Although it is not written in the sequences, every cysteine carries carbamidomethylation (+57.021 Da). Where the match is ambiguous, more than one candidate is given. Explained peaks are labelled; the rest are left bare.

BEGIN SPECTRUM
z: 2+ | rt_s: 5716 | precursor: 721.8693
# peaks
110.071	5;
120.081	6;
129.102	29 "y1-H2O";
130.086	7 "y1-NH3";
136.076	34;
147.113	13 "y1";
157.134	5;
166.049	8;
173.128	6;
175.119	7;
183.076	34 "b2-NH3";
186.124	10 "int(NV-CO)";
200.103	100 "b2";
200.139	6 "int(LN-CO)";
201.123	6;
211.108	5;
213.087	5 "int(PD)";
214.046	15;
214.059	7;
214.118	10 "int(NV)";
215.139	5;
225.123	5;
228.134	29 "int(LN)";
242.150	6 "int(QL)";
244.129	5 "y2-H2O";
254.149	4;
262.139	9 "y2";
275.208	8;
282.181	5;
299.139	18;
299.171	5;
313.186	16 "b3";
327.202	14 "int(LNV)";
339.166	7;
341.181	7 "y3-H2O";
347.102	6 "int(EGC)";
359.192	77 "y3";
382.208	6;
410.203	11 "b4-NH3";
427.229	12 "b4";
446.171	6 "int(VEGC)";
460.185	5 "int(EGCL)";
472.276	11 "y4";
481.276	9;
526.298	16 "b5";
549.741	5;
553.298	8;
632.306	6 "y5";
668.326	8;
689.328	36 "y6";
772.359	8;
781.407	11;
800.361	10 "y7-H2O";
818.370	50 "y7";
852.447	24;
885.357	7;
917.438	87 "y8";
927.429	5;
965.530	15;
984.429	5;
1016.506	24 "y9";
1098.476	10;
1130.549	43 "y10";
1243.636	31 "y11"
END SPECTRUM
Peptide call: AQLNVVEGCLPDK
Reliability: almost certain
Other contenders: none found
Modifications: only the fixed ones
Chemical formula: C61H103N17O21S
Theoretical neutral mass: 1441.7235 Da
Share of listed intensity explained: 72%
Backbone bonds with an ion: 11 of 12
Precursor neutral mass: 1441.724 Da

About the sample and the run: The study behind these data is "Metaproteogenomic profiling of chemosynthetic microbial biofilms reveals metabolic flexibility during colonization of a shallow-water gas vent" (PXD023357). Sample details: organism: microbial mat metagenome (Epsilon- and Gammaproteobacteria); material: filamentous microbial biofilm; setting: shallow-water marine gas vent, about 3 m depth; extract: total protein, Laemmli buffer and urea, in-gel trypsin digest; method: label-free nanoLC-MS/MS, C18, Q Exactive HF, data-dependent acquisition. The digestion used trypsin.